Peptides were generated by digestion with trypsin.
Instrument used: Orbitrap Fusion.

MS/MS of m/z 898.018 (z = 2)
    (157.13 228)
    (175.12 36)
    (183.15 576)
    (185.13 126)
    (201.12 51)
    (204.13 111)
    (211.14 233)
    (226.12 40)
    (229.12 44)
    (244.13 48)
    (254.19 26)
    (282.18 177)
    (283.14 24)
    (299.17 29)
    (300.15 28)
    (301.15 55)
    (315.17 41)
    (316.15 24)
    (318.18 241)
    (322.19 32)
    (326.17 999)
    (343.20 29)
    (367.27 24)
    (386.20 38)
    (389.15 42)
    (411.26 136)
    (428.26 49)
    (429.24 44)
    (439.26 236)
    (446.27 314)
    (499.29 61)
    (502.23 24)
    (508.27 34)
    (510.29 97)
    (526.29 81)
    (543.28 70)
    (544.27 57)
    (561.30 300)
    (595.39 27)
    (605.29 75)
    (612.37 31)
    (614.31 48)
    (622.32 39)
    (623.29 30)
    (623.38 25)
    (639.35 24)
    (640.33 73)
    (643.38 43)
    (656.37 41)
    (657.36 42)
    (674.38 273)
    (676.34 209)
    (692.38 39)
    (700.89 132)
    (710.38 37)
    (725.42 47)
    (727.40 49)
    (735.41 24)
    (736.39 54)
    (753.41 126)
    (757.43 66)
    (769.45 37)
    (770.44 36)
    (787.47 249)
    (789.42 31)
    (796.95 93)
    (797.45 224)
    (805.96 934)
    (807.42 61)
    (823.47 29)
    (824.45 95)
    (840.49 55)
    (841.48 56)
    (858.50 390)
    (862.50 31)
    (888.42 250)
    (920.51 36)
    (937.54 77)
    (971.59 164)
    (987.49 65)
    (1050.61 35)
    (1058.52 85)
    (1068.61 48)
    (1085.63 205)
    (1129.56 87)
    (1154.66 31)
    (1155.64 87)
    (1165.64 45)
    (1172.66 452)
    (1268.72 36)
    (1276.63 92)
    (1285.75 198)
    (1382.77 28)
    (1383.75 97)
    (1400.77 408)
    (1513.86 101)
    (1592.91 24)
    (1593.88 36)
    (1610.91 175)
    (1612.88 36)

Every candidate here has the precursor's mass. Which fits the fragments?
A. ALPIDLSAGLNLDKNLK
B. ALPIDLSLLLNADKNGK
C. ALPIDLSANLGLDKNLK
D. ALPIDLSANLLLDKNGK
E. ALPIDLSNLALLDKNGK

ALPIDLSNLALLDKNGK, labeled E.

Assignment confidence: 99%
Marked peaks: 204.13: y2; 318.18: y3; 446.27: y4; 561.30: y5; 674.38: y6; 787.47: y7; 858.50: y8; 971.59: y9; 1085.63: y10; 1172.66: y11; 1285.75: y12; 643.38: y12²⁺; 1400.77: y13; 700.89: y13²⁺; 1513.86: y14; 757.43: y14²⁺; 1610.91: y15; 805.96: y15²⁺; 862.50: y16²⁺; 185.13: b2; 282.18: b3; 510.29: b5; 623.38: b6; 824.45: b8; 937.54: b9; 301.15: y3-NH3; 428.26: y4-H2O; 429.24: y4-NH3; 544.27: y5-NH3; 656.37: y6-H2O; 657.36: y6-NH3; 769.45: y7-H2O; 770.44: y7-NH3; 840.49: y8-H2O; 841.48: y8-NH3; 1068.61: y10-NH3; 1154.66: y11-H2O; 1155.64: y11-NH3; 1268.72: y12-NH3; 1382.77: y13-H2O; 1383.75: y13-NH3; 692.38: y13-NH3²⁺; 1592.91: y15-H2O; 1593.88: y15-NH3; 796.95: y15-H2O²⁺; 797.45: y15-NH3²⁺; 807.42: b8-NH3; 920.51: b9-NH3; 157.13: a2; 254.19: a3; 183.15: int(LP-CO); 201.12: int(LS); 211.14: int(LP); 229.12: int(ID); 244.13: int(DK); 299.17: int(NLA); 315.17: int(LSN); 326.17: int(PID); 386.20: int(SNLA); 439.26: int(LPID); 526.29: int(PIDLS); 640.33: int(PIDLSN)